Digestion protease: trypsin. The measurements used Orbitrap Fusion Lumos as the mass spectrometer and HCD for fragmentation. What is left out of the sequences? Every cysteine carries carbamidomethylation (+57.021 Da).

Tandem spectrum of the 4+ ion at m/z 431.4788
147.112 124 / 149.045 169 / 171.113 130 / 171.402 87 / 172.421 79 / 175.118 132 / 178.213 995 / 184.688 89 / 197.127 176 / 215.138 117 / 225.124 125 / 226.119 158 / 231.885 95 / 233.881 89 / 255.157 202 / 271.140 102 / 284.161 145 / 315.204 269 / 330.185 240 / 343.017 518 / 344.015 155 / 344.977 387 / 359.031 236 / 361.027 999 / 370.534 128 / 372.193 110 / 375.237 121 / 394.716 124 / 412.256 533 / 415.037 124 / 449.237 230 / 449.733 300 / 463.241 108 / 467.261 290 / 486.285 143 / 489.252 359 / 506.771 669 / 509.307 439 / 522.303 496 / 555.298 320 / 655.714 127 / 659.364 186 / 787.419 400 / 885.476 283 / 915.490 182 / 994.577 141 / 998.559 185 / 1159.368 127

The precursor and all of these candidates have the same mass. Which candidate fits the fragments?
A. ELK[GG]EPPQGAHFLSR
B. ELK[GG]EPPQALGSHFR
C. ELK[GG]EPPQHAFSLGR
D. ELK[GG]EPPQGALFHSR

Choice A (ELK[GG]EPPQGAHFLSR). Matches (b and y ions) = 10 for A, 6 for B, 6 for C and 8 for D.

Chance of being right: 0.99
Labelled peaks: 175.118 is y1; 375.237 is y3; 522.303 is y4; 659.364 is y5; 330.185 is y5^2+; 787.419 is y7; 915.490 is y8; 506.771 is y9^2+; 555.298 is y10^2+; 370.534 is y10^3+; 449.237 is y8-H2O^2+; 449.733 is y8-NH3^2+; 225.124 is b2-H2O; 467.261 is b3-H2O; 215.138 is a2